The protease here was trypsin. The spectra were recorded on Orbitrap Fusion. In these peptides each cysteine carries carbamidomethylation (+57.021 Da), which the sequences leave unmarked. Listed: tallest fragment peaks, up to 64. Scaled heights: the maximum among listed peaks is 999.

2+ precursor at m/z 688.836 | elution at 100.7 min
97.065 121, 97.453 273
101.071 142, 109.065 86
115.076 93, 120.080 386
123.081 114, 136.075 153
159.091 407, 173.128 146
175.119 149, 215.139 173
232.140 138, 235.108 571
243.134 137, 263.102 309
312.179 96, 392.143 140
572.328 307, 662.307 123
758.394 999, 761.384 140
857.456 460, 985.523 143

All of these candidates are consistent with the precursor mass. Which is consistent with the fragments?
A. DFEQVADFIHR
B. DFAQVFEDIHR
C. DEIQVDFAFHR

DFEQVADFIHR, listed as A. Count the b and y ions that match: 8 for A, 3 for B and 2 for C.

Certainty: 99%
Ion assignments:
| m/z | ion |
|---|---|
| 101.071 | immonium Q |
| 120.080 | immonium F |
| 175.119 | y1 |
| 235.108 | a2 |
| 263.102 | b2 |
| 312.179 | y2 |
| 392.143 | b3 |
| 572.328 | y4 |
| 758.394 | y6 |
| 857.456 | y7 |
| 985.523 | y8 |